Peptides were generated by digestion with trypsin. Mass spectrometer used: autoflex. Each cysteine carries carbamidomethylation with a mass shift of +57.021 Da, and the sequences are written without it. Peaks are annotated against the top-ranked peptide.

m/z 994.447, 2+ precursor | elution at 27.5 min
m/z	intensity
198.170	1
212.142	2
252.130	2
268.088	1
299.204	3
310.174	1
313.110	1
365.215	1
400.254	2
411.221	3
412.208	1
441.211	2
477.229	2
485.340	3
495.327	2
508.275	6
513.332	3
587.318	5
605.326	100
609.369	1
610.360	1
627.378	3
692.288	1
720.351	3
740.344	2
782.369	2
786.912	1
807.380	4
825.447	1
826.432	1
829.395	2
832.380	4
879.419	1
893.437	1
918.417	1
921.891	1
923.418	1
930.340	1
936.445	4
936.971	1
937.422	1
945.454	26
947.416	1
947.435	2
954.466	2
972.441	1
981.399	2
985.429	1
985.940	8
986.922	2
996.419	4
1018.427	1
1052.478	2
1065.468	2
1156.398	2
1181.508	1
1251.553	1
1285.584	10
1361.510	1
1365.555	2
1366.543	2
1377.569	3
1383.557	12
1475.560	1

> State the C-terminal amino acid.
Lysine, symbol K.

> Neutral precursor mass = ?
1986.879 Da, from (m/z − 1.00728) × 2.

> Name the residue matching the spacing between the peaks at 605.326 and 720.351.
The gap is 115.025, which matches aspartate (D), residue mass 115.027.

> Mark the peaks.
y2 +YK: 310.17
y3 +T: 411.22
y4 +P: 508.28
y5 +P: 605.33
y6 +D: 720.35
y7 +S: 807.38
y9 +EE: 1065.47
y11 +S(+79.97)E: 1361.51
y12 +N: 1475.56
b3 +KVA: 299.20
b4 +T: 400.25
b5 +L: 513.33
b6 +N: 627.38
b8 +S(+79.97)E: 923.42
b10 +EE: 1181.51
b12 +SD: 1383.56
b12++: 692.29
y5-H2O: 587.32
y8-H2O: 918.42
y12-H3PO4: 1377.57
y16-NH3++: 921.89
b5-H2O: 495.33
b6-H2O: 609.37
b6-NH3: 610.36
b8-H3PO4: 825.45
b12-H3PO4: 1285.58
b12-H2O: 1365.56
b12-NH3: 1366.54
b14-H3PO4++: 740.34
a5: 485.34
p-H3PO4++: 945.45
p-H2O++: 985.43
p-NH3++: 985.94

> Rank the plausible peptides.
* KVATLNS(+79.97)EEESDPPTYK [99%]

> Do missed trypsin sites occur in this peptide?
Yes; the enzyme missed 1, after K1.

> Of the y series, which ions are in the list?
y2, y3, y4, y5, y6, y7, y9, y11 and y12.

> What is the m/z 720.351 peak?
The annotation at m/z 720.351 is y6, which stands for the last 6 residues (DPPTYK), charge 1+.

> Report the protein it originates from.
Vigilin (HDLBP, Q00341), residues 25 to 41.